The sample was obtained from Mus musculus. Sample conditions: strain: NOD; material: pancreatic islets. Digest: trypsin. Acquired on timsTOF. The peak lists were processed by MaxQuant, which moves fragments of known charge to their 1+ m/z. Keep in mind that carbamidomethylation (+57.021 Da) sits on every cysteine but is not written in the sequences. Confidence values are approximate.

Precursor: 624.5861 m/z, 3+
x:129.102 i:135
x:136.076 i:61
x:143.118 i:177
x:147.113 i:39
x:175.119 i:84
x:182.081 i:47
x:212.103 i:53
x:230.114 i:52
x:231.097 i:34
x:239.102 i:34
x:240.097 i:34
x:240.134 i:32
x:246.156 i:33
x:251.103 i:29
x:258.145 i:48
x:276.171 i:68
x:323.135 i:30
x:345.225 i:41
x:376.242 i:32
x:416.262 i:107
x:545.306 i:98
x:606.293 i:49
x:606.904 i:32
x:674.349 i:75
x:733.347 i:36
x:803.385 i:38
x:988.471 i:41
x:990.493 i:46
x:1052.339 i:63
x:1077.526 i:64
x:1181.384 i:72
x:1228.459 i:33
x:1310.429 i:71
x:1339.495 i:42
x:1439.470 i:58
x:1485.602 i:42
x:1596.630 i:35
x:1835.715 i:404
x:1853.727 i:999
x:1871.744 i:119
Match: QEEKEEEEEEEAVAR plus a calcium ion in place of two protons (+37.947 Da), site not determined [strong]
Neutral mass: 1870.736 Da
Peak annotations: [(175.12, "y1+"), (246.16, "y2+"), (345.23, "y3+"), (416.26, "y4+"), (545.31, "y5+"), (674.35, "y6+"), (803.39, "y7+"), (1228.46, "y10+"), (1485.60, "y12+"), (1339.50, "y11-H2O+"), (1596.63, "y13-H2O+"), (240.10, "b2-H2O+"), (1052.34, "b8-NH3+"), (1181.38, "b9-NH3+"), (1310.43, "b10-NH3+"), (1439.47, "b11-NH3+"), (230.11, "a2+"), (1871.74, "precursor+")]